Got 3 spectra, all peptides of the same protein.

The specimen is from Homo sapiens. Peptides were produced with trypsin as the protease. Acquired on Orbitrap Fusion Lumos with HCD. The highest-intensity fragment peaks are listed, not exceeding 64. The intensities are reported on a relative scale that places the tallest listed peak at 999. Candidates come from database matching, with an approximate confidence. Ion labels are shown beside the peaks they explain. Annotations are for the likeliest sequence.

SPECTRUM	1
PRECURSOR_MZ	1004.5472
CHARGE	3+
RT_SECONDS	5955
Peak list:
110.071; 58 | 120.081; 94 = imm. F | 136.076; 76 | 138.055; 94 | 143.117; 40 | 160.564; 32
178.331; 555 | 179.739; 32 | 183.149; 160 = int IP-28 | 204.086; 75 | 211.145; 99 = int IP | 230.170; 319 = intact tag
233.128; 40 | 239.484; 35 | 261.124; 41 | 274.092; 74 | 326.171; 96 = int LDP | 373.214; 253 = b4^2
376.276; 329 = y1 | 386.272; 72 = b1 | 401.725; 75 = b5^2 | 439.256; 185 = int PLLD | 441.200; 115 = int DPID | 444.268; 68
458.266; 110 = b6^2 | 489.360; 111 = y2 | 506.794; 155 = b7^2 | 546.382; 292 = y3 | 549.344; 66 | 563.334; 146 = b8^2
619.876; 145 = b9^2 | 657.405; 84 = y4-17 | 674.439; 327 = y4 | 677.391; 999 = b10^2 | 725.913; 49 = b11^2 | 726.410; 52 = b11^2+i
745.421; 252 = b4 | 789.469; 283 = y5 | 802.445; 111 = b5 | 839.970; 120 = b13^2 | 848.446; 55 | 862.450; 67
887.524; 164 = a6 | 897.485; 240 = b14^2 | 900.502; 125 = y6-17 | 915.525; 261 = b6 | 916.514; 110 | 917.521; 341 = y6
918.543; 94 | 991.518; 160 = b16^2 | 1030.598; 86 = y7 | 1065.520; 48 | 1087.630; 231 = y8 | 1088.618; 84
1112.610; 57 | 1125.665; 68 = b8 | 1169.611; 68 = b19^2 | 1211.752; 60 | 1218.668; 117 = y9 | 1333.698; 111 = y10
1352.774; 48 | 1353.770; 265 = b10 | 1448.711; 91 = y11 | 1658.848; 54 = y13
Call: (tmt)-RFPDGIPLLDPIDDMGIQDQGLK(tmt), very high

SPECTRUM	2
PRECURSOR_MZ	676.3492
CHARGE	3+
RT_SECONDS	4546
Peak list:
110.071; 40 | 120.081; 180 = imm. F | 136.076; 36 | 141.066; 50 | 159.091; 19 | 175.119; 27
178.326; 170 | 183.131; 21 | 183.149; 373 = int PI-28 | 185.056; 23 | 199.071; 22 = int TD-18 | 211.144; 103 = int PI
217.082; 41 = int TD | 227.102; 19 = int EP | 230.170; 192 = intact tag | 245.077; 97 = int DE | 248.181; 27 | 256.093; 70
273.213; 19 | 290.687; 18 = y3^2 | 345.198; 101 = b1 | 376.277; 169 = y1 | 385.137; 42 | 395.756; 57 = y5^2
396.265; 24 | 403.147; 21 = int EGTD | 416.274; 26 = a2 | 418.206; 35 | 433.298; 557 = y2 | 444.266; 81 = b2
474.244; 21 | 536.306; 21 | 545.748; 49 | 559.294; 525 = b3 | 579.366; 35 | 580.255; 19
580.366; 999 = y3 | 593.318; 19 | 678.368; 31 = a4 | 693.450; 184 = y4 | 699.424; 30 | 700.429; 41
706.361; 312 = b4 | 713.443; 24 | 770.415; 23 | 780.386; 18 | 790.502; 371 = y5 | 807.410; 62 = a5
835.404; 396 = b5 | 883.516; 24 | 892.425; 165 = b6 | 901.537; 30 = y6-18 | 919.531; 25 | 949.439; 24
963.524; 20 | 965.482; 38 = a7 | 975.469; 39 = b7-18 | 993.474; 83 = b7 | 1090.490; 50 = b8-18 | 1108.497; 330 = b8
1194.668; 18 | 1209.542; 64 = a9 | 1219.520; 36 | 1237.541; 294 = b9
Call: (tmt)-DVDFEGTDEPIFGK(tmt), very high

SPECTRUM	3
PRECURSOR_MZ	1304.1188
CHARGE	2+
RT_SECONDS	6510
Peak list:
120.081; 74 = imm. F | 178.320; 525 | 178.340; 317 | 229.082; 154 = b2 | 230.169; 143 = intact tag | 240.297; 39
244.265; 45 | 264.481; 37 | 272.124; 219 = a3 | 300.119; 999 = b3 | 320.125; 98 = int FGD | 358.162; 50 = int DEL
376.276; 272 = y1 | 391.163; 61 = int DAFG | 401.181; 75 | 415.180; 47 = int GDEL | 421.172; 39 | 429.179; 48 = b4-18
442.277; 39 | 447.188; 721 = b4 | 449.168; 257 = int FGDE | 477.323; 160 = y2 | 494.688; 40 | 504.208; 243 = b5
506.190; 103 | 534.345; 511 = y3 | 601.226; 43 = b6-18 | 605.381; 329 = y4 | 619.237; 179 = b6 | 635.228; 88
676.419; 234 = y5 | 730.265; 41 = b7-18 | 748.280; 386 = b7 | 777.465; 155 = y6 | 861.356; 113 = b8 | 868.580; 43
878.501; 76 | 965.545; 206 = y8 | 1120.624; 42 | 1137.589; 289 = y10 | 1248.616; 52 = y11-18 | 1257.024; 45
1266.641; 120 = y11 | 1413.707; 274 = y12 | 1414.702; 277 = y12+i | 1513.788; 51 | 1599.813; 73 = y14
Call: (ac)-ADAFGDELFSVFEGDSTTAAGTK(tmt), very high

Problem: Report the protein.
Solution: Exosome RNA helicase MTR4 (MTREX, P42285).

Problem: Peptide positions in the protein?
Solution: ADAFGDELFSVFEGDSTTAAGTK (2-24), DVDFEGTDEPIFGK (65-78), RFPDGIPLLDPIDDMGIQDQGLK (769-791).

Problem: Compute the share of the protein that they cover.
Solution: Sequence coverage is 6% (60 of 1042 residues).